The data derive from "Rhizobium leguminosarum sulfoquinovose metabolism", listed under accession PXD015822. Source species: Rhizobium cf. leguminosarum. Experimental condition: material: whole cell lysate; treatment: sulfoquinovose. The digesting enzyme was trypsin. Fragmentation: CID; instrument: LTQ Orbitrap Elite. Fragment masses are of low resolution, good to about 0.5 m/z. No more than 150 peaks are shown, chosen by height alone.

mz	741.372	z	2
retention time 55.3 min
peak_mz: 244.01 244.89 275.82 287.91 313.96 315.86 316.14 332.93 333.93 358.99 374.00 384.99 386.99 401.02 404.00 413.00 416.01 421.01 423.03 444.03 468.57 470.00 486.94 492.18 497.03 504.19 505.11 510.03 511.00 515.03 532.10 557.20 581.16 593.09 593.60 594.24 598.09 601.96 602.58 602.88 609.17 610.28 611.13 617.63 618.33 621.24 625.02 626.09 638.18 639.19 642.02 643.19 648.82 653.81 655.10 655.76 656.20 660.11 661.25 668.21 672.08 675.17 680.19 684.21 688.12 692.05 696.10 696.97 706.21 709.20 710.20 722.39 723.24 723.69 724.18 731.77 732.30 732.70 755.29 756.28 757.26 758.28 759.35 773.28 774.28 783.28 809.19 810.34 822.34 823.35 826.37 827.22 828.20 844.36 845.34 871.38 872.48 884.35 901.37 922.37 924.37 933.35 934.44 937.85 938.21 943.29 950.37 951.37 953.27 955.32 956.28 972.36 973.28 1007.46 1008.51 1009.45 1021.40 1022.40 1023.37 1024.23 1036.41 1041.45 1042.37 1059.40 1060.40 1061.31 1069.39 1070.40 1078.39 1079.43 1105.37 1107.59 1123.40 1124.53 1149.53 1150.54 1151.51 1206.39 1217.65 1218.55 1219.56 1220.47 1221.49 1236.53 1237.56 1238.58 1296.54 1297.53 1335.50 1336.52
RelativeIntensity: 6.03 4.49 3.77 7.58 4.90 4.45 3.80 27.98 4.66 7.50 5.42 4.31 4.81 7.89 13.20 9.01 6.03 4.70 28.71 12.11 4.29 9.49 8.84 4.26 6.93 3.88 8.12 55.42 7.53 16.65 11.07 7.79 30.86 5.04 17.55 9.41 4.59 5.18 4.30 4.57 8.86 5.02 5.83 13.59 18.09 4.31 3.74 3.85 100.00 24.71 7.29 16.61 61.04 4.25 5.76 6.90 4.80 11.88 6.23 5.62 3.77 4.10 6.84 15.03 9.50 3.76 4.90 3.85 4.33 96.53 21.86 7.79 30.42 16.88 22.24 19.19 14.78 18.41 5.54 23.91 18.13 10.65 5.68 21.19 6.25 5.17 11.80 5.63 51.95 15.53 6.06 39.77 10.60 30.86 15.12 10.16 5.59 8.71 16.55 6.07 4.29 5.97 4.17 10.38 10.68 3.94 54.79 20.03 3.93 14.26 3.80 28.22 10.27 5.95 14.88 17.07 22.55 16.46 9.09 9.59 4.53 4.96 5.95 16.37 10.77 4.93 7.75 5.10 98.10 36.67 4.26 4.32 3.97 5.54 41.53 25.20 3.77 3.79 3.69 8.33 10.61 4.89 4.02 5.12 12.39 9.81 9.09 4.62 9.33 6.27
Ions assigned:
332.93 b3+
386.99 b4-NH3+
404.00 b4+
423.03 y3+
444.03 b5-NH3+
492.18 y4-H2O+
504.19 a6+
510.03 y4+
511.00 y4+ 13C
515.03 b6-NH3+
532.10 b6+
581.16 y5+
638.18 y6+
639.19 y6+ 13C
643.19 b7-NH3+
648.82 y13++
660.11 b7+
661.25 b7+ 13C
709.20 y7+
710.20 y7+ 13C
732.30 parent-H2O++
755.29 b8-H2O+
756.28 b8-NH3+
773.28 b8+
774.28 b8+ 13C
822.34 y8+
823.35 y8+ 13C
826.37 b9-H2O+
844.36 b9+
845.34 b9+ 13C
884.35 b10-NH3+
901.37 b10+
933.35 y9-NH3+
934.44 y9-NH3+ 13C
950.37 y9+
951.37 y9+ 13C
955.32 b11-NH3+
956.28 b11-NH3+ 13C
972.36 b11+
973.28 b11+ 13C
1021.40 y10+
1022.40 y10+ 13C
1041.45 b12-H2O+
1042.37 b12-NH3+
1059.40 b12+
1078.39 y11+
1079.43 y11+ 13C
1149.53 y12+
1150.54 y12+ 13C
1206.39 b13+
1296.54 y13+
1297.53 y13+ 13C
1335.50 b14+
1336.52 b14+ 13C
Putative peptide: ANFAGAQLAGASFEK
Confidence: 99%
Not ruled out: none
PTMs: none
Calculated mass: 1480.7310 Da
Backbone bonds with an ion: 13 of 14
Neutral mass: 1480.729 Da